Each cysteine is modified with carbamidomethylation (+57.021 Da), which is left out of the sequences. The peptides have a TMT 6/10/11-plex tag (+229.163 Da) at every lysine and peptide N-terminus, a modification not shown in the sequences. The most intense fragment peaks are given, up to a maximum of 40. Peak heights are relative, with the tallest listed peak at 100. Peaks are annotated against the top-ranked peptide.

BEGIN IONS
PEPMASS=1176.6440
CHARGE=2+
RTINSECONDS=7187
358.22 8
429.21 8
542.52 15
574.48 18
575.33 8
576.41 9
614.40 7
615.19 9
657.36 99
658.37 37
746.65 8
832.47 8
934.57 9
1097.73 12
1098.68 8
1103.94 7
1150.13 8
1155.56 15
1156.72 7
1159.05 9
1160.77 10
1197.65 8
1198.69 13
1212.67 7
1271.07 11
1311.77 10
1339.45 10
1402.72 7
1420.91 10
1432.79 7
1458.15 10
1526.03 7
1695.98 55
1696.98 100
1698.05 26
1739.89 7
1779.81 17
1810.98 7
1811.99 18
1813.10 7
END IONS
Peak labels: 657.36 (b4); 1695.98 (y14); 658.37 (b4 13C); 574.48 (y3); 1155.56 (b9); 542.52 (b3); 832.47 (y6); 429.21 (b2); 575.33 (y3 13C); 1197.65 (y9); 1156.72 (b9 13C); 1526.03 (y12); 1810.98 (y15); 1402.72 (b11-NH3)
Peptide candidates:
* QALN(+0.98)GLSQLTYTSGNPTK (confidence 0.85)
Calculated mass: 2351.2738 Da | Precursor error: -0.2 ppm | Matched intensity: 45% | Bonds covered: 7 of 17 | Protein match: Uveal autoantigen with coiled-coil domains and ankyrin repeats (UACA, Q9BZF9) | Location: 1333-1350 | Protein's organism: Homo sapiens | Observed mass: 2351.273 Da | Order taken from the database: Q1-A2, G5-L6, S7-L9, T10-T12, S13-N15, P16-K18

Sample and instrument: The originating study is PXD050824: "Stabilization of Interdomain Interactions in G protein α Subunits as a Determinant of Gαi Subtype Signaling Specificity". Biological source: Homo sapiens. enzyme=trypsin. These are CID spectra acquired on Orbitrap Fusion. Fragment masses are of low resolution, good to about 0.5 m/z.